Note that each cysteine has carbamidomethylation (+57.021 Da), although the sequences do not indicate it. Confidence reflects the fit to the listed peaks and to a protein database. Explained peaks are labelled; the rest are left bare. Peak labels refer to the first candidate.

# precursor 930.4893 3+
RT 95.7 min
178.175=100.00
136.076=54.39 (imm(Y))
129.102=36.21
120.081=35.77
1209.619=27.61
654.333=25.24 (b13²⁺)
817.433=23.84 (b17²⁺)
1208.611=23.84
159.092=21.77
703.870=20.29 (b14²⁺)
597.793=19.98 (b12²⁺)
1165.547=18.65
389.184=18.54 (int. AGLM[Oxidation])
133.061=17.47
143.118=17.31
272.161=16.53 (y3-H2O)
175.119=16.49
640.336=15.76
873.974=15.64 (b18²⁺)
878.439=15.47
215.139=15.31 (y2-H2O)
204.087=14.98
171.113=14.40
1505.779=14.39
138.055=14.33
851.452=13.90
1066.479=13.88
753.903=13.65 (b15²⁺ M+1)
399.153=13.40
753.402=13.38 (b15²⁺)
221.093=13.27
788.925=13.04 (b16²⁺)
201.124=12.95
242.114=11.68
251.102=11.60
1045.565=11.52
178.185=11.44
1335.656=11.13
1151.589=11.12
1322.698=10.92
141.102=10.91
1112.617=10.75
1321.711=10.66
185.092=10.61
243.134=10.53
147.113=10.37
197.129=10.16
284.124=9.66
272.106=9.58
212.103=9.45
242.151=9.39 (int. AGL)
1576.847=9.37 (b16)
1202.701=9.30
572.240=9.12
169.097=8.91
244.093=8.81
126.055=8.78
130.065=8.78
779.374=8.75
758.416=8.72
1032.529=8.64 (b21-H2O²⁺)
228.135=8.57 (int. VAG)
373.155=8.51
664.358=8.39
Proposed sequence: KLPETGTHDSAGLVVAGLM[Oxidation]STLAAYGLT
Match probability: 0.90
PTMs: oxidation on M19 | Theoretical neutral mass: 2788.4317 Da | Observed mass: 2788.446 Da | Order taken from the database: K1-G12, M19-T28

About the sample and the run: The proteins underwent trypsin digestion. Spectra were recorded on Orbitrap Fusion Lumos using HCD fragmentation.